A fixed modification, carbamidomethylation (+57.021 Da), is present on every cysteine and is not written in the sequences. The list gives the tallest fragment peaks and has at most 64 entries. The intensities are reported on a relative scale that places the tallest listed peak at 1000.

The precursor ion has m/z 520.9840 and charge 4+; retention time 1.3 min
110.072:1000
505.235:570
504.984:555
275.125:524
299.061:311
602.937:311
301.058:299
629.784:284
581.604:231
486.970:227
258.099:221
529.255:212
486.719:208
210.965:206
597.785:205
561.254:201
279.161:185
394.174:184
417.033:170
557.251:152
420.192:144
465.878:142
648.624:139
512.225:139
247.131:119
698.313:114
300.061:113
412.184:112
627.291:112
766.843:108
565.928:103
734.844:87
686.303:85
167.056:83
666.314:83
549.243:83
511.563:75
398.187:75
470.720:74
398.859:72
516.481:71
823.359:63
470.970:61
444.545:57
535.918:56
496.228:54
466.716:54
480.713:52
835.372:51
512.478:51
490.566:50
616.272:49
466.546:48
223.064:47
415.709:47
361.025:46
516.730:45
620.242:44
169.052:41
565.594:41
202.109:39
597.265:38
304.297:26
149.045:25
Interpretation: HHHHHHHHHHRHSSSH
Estimated probability: 0.90
Modified residues: none
Precursor error: -3.7 ppm
Explained intensity: 47%
Order taken from the database: H8-H16
Assignments:
110.07: Imm-H
275.13: b2
602.94: y14^3+
629.78: y10^2+
486.97: y15^4+ iso1
486.72: y15^4+
561.25: y9^2+
394.17: b3-18
557.25: y13^3+
420.19: y10^3+
465.88: y11^3+
648.62: y15^3+
247.13: a2
698.31: y11^2+
412.18: b3
766.84: y12^2+
686.30: b5
549.24: b4
511.56: y12^3+
516.48: parent-18^4+
823.36: b6
480.71: b7^2+
835.37: y13^2+
516.73: parent-17^4+

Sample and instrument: The sample under study is from Homo sapiens. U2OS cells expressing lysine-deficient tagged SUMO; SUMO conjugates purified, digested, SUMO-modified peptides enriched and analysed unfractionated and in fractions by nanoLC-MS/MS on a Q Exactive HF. Sample conditions: strain: U2OS; material: cells; method: Q Exactive HF; fraction: F2. The data were collected using HCD fragmentation.